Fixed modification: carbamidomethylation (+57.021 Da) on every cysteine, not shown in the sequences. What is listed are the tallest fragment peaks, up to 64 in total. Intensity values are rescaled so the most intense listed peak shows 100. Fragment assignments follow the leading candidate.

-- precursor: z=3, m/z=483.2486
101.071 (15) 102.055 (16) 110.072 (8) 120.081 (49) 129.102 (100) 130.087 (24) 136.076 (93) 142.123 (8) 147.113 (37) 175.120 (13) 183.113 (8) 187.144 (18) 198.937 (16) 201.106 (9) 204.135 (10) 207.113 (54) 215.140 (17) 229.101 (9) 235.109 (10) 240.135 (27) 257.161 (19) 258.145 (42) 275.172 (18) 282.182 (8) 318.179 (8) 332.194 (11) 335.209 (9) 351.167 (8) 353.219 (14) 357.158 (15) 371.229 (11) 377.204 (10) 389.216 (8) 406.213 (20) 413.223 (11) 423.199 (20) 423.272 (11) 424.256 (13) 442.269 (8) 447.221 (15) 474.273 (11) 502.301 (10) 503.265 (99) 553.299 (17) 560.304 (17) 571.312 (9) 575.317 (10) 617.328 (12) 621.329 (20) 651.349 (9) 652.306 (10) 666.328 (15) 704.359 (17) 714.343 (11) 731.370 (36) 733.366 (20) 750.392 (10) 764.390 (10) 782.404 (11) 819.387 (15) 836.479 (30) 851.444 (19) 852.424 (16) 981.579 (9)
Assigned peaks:
  147.11 y1 +K
  275.17 y2 +Q
  406.21 y3 +M
  503.27 y4 +P
  666.33 y5 +Y
  258.15 b2 +EK
  371.23 b3 +L
  442.27 b4 +A
  571.31 b5 +E
  782.40 b7 +PN
  129.10 y1-H2O
  130.09 y1-NH3
  257.16 y2-H2O
  240.14 b2-H2O
  353.22 b3-H2O
  424.26 b4-H2O
  553.30 b5-H2O
  764.39 b7-H2O
  102.06 a1
  357.16 PMQ internal
  101.07 immonium Q
  136.08 immonium Y
Assignment: EKLAEPNYPMQK
Estimated confidence: very high
Molecular formula: C64H102N16O20S; Theoretical neutral mass: 1446.7177 Da; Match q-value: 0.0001; Observed mass: 1446.724 Da; Order not fixed by the main ion series: E1-K2, P6-N7

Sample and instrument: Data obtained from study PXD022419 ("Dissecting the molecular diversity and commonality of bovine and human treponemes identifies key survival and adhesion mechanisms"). Sample conditions: organism: Treponema phagedenis; material: cell pellet. The digesting enzyme was trypsin. The mass spectrometer used for acquisition was Q Exactive.